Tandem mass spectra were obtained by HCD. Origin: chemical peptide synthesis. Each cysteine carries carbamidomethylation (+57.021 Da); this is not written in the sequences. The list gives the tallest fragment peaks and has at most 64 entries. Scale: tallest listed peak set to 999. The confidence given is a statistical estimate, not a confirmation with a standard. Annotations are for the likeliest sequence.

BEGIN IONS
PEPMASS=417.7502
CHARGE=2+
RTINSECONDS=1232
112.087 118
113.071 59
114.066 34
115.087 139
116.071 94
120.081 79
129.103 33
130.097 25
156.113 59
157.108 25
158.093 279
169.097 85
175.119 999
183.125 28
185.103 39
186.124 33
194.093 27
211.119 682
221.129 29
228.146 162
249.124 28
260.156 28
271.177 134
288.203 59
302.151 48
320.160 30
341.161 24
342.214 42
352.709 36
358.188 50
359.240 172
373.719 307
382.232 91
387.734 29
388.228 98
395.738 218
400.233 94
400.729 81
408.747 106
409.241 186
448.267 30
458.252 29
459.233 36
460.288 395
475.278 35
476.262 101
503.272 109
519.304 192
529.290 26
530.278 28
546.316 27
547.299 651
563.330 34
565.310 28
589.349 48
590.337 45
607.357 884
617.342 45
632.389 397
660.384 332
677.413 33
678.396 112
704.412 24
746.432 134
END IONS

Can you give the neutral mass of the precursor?
By the relation M = (m/z − 1.00728) × 2, M is 833.486 Da.

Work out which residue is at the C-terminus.
Arginine, symbol R.

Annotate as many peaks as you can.
R-17 immonium at 112.09, F immonium at 120.08, y1-18 at 157.11, y1-17 at 158.09, y1 at 175.12, b2-17 at 211.12, FT-28 internal at 221.13, b2 at 228.15, FT internal at 249.12, y2-17 at 271.18, y2 at 288.20, FTA-18 internal at 302.15, FTA internal at 320.16, y3-17 at 342.21, b3-17 at 358.19, y3 at 359.24, y6-17(2+) at 373.72, y6(2+) at 382.23, parent-18(2+) at 408.75, parent-17(2+) at 409.24, a4 at 448.27, b4-18 at 458.25, b4-17 at 459.23, y4 at 460.29, b4 at 476.26, a5 at 519.30, b5-18 at 529.29, b5-17 at 530.28, b5 at 547.30, y5-18 at 589.35, y5 at 607.36, a6 at 632.39, b6 at 660.38, y6-17 at 746.43

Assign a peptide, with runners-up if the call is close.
{"ARFTALR": "99%"}